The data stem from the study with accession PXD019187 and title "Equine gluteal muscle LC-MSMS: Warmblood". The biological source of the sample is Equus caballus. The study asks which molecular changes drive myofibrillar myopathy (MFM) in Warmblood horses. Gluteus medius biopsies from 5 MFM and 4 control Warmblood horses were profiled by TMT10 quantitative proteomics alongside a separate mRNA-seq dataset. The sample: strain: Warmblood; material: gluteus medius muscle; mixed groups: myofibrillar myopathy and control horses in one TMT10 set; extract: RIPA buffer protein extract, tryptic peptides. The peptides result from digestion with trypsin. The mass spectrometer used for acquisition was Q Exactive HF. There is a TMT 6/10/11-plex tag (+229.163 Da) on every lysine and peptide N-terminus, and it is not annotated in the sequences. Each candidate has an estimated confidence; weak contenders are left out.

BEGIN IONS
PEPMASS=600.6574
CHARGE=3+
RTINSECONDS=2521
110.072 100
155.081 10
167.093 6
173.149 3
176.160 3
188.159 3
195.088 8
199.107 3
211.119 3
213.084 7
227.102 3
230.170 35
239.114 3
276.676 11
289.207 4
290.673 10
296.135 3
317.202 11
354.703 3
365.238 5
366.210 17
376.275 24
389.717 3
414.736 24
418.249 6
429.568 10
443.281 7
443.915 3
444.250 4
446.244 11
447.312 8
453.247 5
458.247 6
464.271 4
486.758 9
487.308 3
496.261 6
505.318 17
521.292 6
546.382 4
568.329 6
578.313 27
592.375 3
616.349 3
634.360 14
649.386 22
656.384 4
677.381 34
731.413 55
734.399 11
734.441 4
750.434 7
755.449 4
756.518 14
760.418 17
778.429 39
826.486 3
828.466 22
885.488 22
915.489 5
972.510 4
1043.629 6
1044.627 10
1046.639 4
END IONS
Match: SFGGVTHGPPEEK (99%)
Chemical formula: C75[13C]8H128N18[15N]2O24
Calculated mass: 1798.9619 Da
Explained intensity: 76%
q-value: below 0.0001
Source protein: Very long-chain specific acyl-CoA dehydrogenase, mitochondrial (ACADVL, A0A3Q2H2J1)
Ions assigned:
376.275	y1
505.318	y2
634.360	y3
731.413	y4
366.210	y4(2+)
828.466	y5
414.736	y5(2+)
885.488	y6
317.202	b1
464.271	b2
521.292	b3
578.313	b4
677.381	b5
778.429	b6
915.489	b7
458.247	b7(2+)
972.510	b8
486.758	b8(2+)
487.308	y2-H2O
616.349	y3-H2O
760.418	b6-H2O
289.207	a1
649.386	a5
750.434	a6
155.081	int(GP)
167.093	int(HG-CO)
195.088	int(HG)
199.107	int(PE-CO)
211.119	int(TH-CO)
227.102	int(PE)
239.114	int(TH)
296.135	int(THG)
110.072	imm. H
230.170	cleaved tag
Likely interfering peptide: SEPIVAK [z=2] - b2 446.244, y2 447.312, y3 546.382, b4 656.384, b5 755.449, y5 756.518, b6 826.486